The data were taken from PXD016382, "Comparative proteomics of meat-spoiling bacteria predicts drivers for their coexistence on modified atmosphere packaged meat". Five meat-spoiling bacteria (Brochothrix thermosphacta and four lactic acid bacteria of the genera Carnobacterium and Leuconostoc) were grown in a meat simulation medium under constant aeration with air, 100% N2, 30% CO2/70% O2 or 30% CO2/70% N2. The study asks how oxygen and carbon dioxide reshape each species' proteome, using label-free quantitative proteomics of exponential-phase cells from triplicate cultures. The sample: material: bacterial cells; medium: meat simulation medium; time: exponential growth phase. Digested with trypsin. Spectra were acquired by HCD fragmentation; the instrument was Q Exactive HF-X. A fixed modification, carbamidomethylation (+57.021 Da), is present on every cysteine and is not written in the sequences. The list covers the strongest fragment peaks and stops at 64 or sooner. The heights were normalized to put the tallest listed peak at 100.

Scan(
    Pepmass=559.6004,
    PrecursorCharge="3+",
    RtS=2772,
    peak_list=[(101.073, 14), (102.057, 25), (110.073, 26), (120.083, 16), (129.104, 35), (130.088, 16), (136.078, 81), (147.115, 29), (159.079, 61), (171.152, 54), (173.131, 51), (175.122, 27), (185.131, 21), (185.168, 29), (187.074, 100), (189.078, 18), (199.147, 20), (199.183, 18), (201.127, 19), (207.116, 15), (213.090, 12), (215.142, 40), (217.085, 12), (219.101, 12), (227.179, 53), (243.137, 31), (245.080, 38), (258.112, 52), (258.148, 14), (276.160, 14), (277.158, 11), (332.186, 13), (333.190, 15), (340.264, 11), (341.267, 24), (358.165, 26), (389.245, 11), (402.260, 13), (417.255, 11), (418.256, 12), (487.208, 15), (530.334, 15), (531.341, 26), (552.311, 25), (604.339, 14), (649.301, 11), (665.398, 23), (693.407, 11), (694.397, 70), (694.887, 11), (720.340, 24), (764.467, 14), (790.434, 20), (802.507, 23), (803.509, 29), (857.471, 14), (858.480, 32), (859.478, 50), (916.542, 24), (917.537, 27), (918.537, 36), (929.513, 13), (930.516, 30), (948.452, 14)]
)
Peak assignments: imm. Y = 136.08, a2 = 215.14, y1-H2O = 129.10, b2 = 243.14, y1 = 147.12, imm. H = 110.07, b3 = 358.17, imm. E = 102.06, y6 = 720.34, y1-NH3 = 130.09, b4 = 487.21, y8 = 948.45, y5 = 649.30
Proposed sequence: IEDELEDLAEYH[+15.9949]GK 70% / another sequence or form 30%
Neutral mass: 1675.779 Da